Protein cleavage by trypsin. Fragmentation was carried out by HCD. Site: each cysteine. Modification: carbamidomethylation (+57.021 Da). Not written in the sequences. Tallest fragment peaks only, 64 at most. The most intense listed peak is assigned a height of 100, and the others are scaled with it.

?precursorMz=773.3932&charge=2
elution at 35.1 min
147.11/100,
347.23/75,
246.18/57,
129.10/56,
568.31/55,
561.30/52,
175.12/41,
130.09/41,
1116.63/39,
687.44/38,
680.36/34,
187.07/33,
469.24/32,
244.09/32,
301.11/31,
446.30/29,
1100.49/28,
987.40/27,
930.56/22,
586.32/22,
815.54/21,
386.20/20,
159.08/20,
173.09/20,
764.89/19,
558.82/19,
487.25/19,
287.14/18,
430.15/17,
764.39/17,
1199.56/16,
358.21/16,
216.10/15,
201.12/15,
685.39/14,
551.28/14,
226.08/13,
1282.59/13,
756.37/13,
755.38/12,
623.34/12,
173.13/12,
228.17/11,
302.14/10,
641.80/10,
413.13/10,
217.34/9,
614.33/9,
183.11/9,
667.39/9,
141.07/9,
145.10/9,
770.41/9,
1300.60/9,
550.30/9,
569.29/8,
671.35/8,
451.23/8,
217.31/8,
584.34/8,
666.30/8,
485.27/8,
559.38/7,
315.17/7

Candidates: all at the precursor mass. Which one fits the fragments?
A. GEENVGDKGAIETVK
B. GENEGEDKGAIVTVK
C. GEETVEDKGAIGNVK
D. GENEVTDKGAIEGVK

B, that is, GENEGEDKGAIVTVK. Matching b and y ions: 10 for A, 19 for B, 5 for C and 10 for D.

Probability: 99%
Peaks accounted for:
| m/z | ion |
|---|---|
| 147.11 | y1+ |
| 347.23 | y3+ |
| 246.18 | y2+ |
| 129.10 | y1-H2O+ |
| 130.09 | y1-NH3+ |
| 1116.63 | y11+ |
| 687.44 | y7+ |
| 680.36 | y13++ |
| 187.07 | b2+ |
| 244.09 | int EN |
| 301.11 | b3+ |
| 446.30 | y4+ |
| 1100.49 | b11+ |
| 987.40 | b10+ |
| 930.56 | y9+ |
| 815.54 | y8+ |
| 159.08 | a2+ |
| 764.89 | precursor-H2O++ iso1 |
| 558.82 | y11++ |
| 430.15 | b4+ |
| 764.39 | precursor-H2O++ |
| 1199.56 | b12+ |
| 216.10 | int EN-CO |
| 201.12 | int VT |
| 226.08 | int EN-H2O |
| 1282.59 | b13-H2O+ |
| 623.34 | y12++ |
| 173.13 | int VT-CO |
| 228.17 | y2-H2O+ |
| 641.80 | b13-H2O++ |
| 413.13 | b4-NH3+ |
| 614.33 | y12-H2O++ |
| 183.11 | int VT-H2O |
| 1300.60 | b13+ |
| 550.30 | y11-NH3++ |
| 559.38 | y5+ |